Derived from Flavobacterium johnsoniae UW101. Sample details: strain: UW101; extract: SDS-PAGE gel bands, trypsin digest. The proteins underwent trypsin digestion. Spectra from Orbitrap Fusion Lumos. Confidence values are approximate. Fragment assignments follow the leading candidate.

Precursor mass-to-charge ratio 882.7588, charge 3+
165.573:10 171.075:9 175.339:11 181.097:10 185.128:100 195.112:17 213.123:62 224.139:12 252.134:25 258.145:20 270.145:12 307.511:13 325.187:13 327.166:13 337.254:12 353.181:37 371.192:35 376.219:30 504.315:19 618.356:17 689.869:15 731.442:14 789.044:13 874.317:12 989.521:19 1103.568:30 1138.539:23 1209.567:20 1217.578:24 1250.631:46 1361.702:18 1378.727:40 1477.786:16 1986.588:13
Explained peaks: 185.128: a2 | 195.112: b2-H2O | 213.123: b2 | 252.134: b3-H2O | 258.145: y2-NH3 | 270.145: b3 | 353.181: b4-H2O | 371.192: b4 | 376.219: y3 | 504.315: y4 | 618.356: y5 | 689.869: y11²⁺ | 731.442: y6 | 989.521: y8 | 1103.568: y9 | 1138.539: y18²⁺ | 1217.578: y20²⁺ | 1250.631: y10 | 1361.702: y11-NH3 | 1378.727: y11 | 1477.786: y12
Sequences that fit:
* (+26)-VSGTYNNDEYVKFNEELNKTQK [90%]
Calculated monoisotopic mass: 2645.2609 Da
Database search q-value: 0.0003
Protein: Hypothetical lipoprotein (Fjoh_4343, A5FBR6)
Protein positions: 111-132
Organism: Flavobacterium johnsoniae
Order not shown by the fragments: V1-S2, Y5-Y10, T20-K22